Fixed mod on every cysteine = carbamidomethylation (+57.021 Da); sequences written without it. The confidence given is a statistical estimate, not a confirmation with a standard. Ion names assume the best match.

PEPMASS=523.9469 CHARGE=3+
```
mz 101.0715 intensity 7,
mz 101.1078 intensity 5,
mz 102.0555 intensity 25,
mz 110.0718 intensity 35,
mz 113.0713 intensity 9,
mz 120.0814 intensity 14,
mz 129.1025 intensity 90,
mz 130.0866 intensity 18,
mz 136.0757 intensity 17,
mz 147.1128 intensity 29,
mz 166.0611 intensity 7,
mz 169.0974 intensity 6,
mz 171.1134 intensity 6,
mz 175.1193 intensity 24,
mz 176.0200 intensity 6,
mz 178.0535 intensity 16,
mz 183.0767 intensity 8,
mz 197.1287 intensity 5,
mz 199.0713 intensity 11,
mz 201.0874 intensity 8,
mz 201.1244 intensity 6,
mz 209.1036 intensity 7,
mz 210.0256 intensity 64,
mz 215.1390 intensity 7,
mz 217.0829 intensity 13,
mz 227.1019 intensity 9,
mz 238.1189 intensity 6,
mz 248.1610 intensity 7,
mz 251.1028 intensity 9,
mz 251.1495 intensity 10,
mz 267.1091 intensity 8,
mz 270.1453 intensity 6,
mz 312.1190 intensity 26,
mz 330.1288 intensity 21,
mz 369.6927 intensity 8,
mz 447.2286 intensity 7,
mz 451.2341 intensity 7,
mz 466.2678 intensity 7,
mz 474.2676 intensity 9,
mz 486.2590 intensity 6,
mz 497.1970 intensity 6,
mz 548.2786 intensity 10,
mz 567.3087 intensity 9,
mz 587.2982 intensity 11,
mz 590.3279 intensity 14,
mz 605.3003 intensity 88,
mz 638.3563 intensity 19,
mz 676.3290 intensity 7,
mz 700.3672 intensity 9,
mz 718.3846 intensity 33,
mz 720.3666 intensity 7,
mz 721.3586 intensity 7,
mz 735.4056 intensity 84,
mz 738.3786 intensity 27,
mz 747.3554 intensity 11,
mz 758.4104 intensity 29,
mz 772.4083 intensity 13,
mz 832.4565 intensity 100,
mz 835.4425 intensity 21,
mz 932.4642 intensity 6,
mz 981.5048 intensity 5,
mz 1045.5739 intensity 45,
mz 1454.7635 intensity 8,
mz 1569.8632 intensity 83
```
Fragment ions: 147.11 y1; 248.16 y2; 466.27 y4; 567.31 y5; 638.36 y6; 735.41 y7; 832.46 y8; 738.38 b6; 369.69 b6(2+); 835.44 b7; 129.10 y1-H2O; 130.09 y1-NH3; 718.38 y7-NH3; 587.30 y11-H2O(2+); 720.37 b6-H2O; 101.11 a1; 270.15 PAT internal; 497.20 HETE internal; 102.06 imm(E); 110.07 imm(H); 120.08 imm(F)
Likeliest peptide: KLHETEPPATFATK [99%]
PTMs: none; Precursor error: -0.6 ppm; Explained intensity: 45%; Bonds covered: 7 of 13; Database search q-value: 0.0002; Neutral mass: 1568.819 Da

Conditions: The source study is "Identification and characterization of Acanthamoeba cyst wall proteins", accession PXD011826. Derived from Acanthamoeba castellanii str. Neff. Recorded for this sample: strain: Neff; material: purified mature cyst walls. Digestion of the proteins employed trypsin.